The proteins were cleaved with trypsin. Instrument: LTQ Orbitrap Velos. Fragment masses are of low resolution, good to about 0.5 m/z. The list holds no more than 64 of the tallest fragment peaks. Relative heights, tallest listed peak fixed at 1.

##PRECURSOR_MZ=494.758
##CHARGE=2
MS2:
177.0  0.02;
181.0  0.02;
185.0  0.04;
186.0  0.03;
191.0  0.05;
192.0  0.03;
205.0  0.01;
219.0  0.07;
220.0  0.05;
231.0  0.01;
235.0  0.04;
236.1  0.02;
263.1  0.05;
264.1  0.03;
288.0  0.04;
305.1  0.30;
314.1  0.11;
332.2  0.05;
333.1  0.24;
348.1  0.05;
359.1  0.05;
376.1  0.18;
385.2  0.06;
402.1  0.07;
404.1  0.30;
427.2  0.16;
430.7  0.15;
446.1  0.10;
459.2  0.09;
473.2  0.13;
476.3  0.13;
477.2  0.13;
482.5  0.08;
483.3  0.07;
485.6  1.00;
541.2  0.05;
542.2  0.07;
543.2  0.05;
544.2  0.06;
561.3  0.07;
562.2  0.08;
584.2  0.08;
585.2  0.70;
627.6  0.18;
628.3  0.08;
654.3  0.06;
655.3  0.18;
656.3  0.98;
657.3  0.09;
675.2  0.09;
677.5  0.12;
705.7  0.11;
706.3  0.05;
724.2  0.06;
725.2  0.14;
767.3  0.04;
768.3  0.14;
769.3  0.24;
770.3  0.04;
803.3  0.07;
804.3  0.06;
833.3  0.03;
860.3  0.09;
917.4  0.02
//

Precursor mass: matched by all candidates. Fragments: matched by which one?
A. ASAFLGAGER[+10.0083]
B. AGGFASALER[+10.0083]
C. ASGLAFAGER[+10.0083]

B fits best. b and y ions matched to peaks: 6 for A, 17 for B and 6 for C.

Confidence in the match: 99%
Fragment assignments:
ion	m/z
y1	185.0
b3	186.0
a4	305.1
y2	314.1
b4	333.1
a5	376.1
y7++	402.1
b5	404.1
y3	427.2
y8++	430.7
y9++	459.2
b6-H2O	473.2
prec-H2O++	485.6
b7-H2O	544.2
b7	562.2
y5	585.2
y6	656.3
b8	675.2
y7	803.3
y8	860.3
y9	917.4